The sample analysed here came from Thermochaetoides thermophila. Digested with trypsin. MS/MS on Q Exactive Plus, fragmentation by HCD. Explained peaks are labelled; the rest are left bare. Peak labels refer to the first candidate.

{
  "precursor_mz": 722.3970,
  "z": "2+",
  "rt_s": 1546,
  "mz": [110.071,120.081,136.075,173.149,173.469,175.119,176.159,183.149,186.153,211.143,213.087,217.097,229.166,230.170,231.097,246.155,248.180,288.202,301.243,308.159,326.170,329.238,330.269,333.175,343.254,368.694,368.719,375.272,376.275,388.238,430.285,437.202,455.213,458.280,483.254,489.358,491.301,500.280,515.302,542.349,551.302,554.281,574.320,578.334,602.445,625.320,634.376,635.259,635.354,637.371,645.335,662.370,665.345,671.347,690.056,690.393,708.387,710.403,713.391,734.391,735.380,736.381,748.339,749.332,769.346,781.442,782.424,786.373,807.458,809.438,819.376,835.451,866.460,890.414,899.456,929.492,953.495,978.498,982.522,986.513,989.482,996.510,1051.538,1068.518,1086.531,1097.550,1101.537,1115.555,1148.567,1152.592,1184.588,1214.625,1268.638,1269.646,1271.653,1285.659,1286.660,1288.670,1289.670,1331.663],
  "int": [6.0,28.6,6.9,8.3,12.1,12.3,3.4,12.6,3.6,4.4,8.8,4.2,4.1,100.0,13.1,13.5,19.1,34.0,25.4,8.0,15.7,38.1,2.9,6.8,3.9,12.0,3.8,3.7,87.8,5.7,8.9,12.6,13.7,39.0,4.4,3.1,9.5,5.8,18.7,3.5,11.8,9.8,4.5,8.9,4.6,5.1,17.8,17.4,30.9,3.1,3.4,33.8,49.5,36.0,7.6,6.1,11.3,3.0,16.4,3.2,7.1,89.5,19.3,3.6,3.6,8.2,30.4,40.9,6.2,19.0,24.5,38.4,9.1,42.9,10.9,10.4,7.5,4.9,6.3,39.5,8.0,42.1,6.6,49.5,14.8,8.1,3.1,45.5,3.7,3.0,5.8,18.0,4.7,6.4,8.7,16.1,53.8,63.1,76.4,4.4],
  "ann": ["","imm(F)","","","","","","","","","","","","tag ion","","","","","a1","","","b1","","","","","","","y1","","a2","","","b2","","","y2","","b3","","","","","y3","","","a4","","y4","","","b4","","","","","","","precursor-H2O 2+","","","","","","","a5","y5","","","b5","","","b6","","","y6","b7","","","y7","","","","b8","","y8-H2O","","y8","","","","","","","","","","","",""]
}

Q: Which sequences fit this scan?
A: (+229.16)-VEGFFGSDK(+229.16)
Match confidence: high, 99%

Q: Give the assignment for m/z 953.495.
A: It is b7 at m/z 953.495: the first 7 residues (VEGFFGS), charge 1+.

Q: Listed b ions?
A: b1, b2, b3, b4, b5, b6, b7 and b8.

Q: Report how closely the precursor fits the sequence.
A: The error is -1.2 ppm relative to the theoretical m/z of 722.3978.

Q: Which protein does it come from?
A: PSP proline-rich domain-containing protein (CTHT_0006280, G0RYD3, Chaetomium thermophilum), residues 482 to 490.